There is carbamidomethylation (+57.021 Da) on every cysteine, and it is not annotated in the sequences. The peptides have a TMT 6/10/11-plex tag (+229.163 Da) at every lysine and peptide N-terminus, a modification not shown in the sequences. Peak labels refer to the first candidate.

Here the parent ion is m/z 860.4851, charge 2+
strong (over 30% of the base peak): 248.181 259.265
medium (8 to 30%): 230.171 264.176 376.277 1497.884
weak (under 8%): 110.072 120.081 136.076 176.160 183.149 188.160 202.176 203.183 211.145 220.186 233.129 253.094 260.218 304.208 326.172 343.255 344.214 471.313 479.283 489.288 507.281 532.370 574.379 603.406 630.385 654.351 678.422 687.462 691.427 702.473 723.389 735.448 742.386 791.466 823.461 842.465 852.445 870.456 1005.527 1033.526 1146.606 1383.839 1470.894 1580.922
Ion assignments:
y1 +K	376.277
y3 +PT	574.379
y4 +I	687.462
b3 +GTT	489.288
b5 +FS	723.389
b6 +F	870.456
b7 +Y	1033.526
b8 +I	1146.606
b6-H2O	852.445
a6	842.465
a7	1005.527
imm(F)	120.081
imm(Y)	136.076
cleaved tag	230.171
Shortlist:
* GTTFSFYIPTK: 0.90
Molecular formula: C77[13C]8H128N14[15N]2O21
Monoisotopic mass: 1718.9649 Da
Mass error: -5.4 ppm
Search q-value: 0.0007
Species: Bacillus subtilis
Neutral mass: 1718.956 Da
Order not fixed by the main ion series: G1-T3, F4-S5, P9-T10

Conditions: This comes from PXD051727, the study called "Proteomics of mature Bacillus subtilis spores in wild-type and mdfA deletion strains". Species sampled: Bacillus subtilis PY79. Sample conditions: strain: PY79; material: mature spores; extract: high pH reversed-phase peptide fraction; fraction: 8. Protease: trypsin. The mass spectrometer was Orbitrap Fusion.